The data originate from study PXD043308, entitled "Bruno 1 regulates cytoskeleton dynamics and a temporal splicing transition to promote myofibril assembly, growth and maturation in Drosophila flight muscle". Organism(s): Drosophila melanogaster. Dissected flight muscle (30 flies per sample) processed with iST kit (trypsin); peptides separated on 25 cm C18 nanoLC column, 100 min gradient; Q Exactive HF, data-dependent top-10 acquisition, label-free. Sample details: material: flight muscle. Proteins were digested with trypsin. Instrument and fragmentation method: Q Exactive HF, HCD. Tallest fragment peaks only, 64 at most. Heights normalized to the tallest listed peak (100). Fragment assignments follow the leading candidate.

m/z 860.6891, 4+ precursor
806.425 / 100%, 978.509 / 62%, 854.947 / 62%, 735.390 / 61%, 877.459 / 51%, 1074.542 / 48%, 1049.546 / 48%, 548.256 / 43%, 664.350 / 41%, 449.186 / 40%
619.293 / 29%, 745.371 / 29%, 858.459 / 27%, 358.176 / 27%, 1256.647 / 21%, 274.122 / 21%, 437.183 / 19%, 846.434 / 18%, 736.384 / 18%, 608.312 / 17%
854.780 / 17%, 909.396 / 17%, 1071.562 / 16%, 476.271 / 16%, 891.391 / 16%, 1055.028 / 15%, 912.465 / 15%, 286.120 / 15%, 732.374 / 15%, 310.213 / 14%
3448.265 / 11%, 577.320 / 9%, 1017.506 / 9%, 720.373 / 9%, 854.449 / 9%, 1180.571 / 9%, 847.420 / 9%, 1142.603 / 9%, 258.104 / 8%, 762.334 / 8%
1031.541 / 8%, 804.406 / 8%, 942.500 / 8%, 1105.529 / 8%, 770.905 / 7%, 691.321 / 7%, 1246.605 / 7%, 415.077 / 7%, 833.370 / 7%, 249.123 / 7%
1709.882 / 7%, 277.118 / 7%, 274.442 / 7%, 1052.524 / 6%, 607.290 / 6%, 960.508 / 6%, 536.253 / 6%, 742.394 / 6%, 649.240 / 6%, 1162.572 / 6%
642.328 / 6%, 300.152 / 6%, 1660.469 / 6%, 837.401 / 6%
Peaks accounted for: y5 = 608.31; y6 = 745.37; y7 = 858.46; y9 = 1071.56; y10 = 1142.60; y11 = 1256.65; y13 2+ = 742.39; y14 2+ = 770.91; y15 2+ = 806.43; y16 2+ = 854.95; y17 2+ = 912.47; y20 2+ = 1055.03; b2 = 277.12; b7 = 762.33; b8 = 909.40; b10 = 1105.53; y16-NH3 2+ = 846.43; y18-NH3 2+ = 960.51; y19-H2O 2+ = 1017.51; b8-H2O = 891.39; a2 = 249.12; int. PVL = 310.21
Shortlist:
1. EFSPTEAFPVLLGDIDPAGNLNANVIHQFSAR 99%
Molecular formula: C155H235N41O48
Theoretical neutral mass: 3438.7208 Da
Intensity explained: 37%
Cleavages seen: 16 of 31
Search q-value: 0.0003
Protein match: Mitochondrial import receptor subunit TOM40 homolog 1 (Tom40, Q9U4L6)
Order not fixed by the main ion series: E1-F2, S3-A7, P9-V10, G13-I15, N20-L21, N24-V25, Q28-R32